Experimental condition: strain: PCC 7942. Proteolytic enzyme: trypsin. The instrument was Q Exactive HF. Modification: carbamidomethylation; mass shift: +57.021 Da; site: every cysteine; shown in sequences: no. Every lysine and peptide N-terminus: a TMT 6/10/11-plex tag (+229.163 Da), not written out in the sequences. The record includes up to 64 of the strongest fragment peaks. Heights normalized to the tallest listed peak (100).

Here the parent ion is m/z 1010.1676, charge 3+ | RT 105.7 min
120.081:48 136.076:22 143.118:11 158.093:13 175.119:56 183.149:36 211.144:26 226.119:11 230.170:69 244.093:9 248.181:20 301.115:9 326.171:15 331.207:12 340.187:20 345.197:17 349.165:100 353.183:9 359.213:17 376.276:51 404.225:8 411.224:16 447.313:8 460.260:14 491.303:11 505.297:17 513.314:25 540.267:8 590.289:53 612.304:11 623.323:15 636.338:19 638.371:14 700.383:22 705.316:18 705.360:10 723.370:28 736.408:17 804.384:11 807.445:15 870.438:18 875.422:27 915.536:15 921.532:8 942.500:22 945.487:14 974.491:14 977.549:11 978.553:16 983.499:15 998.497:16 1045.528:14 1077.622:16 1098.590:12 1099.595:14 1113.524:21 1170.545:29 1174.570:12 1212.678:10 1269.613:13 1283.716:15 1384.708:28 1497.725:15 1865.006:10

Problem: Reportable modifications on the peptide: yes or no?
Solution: None to report.

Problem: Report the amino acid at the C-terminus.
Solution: Residue: arginine (R).

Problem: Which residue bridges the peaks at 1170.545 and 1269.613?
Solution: The gap is 99.068, which matches valine (V), residue mass 99.068.

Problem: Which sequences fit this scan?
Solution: FQMSFQDGVLDFPIEAVAVDGEQTR
Match confidence: 99%

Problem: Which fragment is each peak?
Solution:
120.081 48 immonium F
136.076 22 unknown
143.118 11 unknown
158.093 13 y1-NH3
175.119 56 y1
183.149 36 unknown
211.144 26 unknown
226.119 11 unknown
230.170 69 tag ion
244.093 9 unknown
248.181 20 unknown
301.115 9 internal QDG
326.171 15 unknown
331.207 12 unknown
340.187 20 internal PIE
345.197 17 unknown
349.165 100 unknown
353.183 9 unknown
359.213 17 unknown
376.276 51 unknown
404.225 8 y3
411.224 16 internal PIEA
447.313 8 unknown
460.260 14 unknown
491.303 11 unknown
505.297 17 b2
513.314 25 unknown
540.267 8 unknown
590.289 53 y5
612.304 11 unknown
623.323 15 unknown
636.338 19 b3
638.371 14 unknown
700.383 22 unknown
705.316 18 y6
705.360 10 b4-H2O
723.370 28 b4
736.408 17 unknown
804.384 11 y7
807.445 15 unknown
870.438 18 b5
875.422 27 y8
915.536 15 unknown
921.532 8 unknown
942.500 22 unknown
945.487 14 unknown
974.491 14 y9
977.549 11 unknown
978.553 16 unknown
983.499 15 unknown
998.497 16 b6
1045.528 14 y10
1077.622 16 unknown
1098.590 12 unknown
1099.595 14 unknown
1113.524 21 b7
1170.545 29 b8
1174.570 12 y11
1212.678 10 unknown
1269.613 13 b9
1283.716 15 unknown
1384.708 28 y13
1497.725 15 b11
1865.006 10 unknown
Apparently also in the isolation window: ETYLALGVPGASVAEGVR [z=2] - y3 331.207, b2 460.260, b3 623.323, b4 736.408, b5 807.445, y10 942.500, b7 977.549, y12 1098.590